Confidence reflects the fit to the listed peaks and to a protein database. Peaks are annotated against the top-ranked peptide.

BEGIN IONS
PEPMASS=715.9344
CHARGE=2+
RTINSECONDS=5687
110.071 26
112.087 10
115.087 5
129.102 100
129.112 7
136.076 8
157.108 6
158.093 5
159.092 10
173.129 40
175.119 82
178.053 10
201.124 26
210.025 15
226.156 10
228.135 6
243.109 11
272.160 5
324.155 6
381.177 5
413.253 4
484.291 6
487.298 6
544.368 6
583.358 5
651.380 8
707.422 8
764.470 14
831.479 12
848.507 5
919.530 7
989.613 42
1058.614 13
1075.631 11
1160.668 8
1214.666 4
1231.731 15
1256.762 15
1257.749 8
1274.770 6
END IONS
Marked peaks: 175.119: y1 | 848.507: y7 | 1075.631: y10 | 228.135: b3 | 413.253: b5 | 484.291: b6 | 583.358: b7 | 1256.762: b13 | 157.108: y1-H2O | 158.093: y1-NH3 | 831.479: y7-NH3 | 1058.614: y10-NH3 | 707.422: prec-NH3++ | 112.087: Imm-R-NH3 | 129.112: Imm-R
Sequence: GGIKGAVGSFLLRR
Match probability: 90%
Alternative assignments: none
Calculated monoisotopic mass: 1429.8518 Da; Error: +1.7 ppm; Explained intensity: 33%; Bond coverage: 6 of 13; Species: Leishmania tarentolae; Residues whose order the peaks leave open: G1-I3, G8-R13

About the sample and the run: Species in the dataset: Leishmania tarentolae and Trypanosoma cruzi cruzi. The protein sample was treated with trypsin for digestion. Peptides were fragmented with HCD and the spectra were recorded on Q Exactive.